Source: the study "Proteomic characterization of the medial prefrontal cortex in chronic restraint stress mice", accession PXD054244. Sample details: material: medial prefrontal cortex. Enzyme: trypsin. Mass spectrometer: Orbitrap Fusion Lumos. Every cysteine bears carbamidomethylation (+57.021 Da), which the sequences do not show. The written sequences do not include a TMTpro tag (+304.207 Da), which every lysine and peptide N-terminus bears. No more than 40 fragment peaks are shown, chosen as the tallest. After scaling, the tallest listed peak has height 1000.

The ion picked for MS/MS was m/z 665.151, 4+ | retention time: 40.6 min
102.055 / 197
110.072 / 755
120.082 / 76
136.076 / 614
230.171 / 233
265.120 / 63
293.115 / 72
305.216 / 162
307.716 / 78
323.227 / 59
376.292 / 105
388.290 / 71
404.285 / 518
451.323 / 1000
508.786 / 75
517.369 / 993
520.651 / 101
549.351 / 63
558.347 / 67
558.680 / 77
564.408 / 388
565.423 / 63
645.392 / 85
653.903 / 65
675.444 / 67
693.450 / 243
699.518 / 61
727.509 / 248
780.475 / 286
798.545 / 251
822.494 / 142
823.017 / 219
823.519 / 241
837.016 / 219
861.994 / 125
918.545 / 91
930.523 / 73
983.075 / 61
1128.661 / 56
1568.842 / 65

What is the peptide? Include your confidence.
VLPLAHSQRPVGLYEELK
Assignment confidence: 99%

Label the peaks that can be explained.
immonium E at 102.055, immonium H at 110.072, immonium Y at 136.076, int YE-CO at 265.120, int YE at 293.115, intact tag at 305.216, a1 at 376.292, b1 at 404.285, y1 at 451.323, b2 at 517.369, b12+++ at 520.651, b13+++ at 558.347, b13+++ iso1 at 558.680, y2 at 564.408, b9-NH3++ at 645.392, b9++ at 653.903, y3-H2O at 675.444, y3 at 693.450, a4 at 699.518, b4 at 727.509, b12++ at 780.475, b5 at 798.545, y4 at 822.494, b13++ at 837.016, y12++ at 861.994, b14++ at 918.545, y13++ at 930.523, b15++ at 983.075

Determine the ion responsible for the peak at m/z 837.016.
The peak at m/z 837.016 is assigned to b13++, which represents the first 13 residues (VLPLAHSQRPVGL), charge 2+.

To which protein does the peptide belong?
Multiple inositol polyphosphate phosphatase 1 (Minpp1, Q9Z2L6), residues 436 to 453.

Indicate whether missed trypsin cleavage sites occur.
None.